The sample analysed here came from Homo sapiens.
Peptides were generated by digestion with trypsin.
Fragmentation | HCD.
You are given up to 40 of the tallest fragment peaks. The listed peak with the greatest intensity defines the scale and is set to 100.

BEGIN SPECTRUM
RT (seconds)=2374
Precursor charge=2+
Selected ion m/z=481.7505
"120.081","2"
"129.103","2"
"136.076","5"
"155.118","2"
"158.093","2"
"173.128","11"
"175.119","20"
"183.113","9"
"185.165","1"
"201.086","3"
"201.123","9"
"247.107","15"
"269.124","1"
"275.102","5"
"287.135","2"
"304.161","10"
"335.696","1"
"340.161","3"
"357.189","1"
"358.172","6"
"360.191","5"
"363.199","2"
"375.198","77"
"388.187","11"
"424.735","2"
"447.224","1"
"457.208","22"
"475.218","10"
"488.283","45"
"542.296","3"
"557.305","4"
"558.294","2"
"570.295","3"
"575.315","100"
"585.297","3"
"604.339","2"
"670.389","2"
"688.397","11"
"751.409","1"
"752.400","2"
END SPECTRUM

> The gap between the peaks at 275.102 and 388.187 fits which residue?
The step is 113.085; leucine or isoleucine (L/I) has residue mass 113.084 and matches it.

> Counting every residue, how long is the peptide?
It contains 8 residues.

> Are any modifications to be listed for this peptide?
Yes. Modification(s): cyclisation to pyroglutamate on the N-terminus.

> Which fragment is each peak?
136.076 = imm. Y | 158.093 = y1-17 | 173.128 = internal LS-28 | 175.119 = y1 | 183.113 = internal LS-18 | 201.086 = internal AE | 201.123 = internal LS | 247.107 = a2 | 275.102 = b2 | 287.135 = y2-17 | 304.161 = y2 | 335.696 = y6-18^2+ | 357.189 = y3-18 | 358.172 = y3-17 | 360.191 = a3 | 375.198 = y3 | 388.187 = b3 | 447.224 = a4 | 457.208 = b4-18 | 475.218 = b4 | 488.283 = y4 | 557.305 = y5-18 | 570.295 = b5-18 | 575.315 = y5 | 670.389 = y6-18 | 688.397 = y6

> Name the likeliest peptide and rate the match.
(pyro)-QYLSIAER
Confidence: 99%

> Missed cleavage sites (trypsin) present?
It has none.

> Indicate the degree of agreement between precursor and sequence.
With a calculated m/z of 481.7507, the error comes to -0.5 ppm.

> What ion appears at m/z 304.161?
The annotation at m/z 304.161 is y2, which stands for the last 2 residues (ER), charge 1+.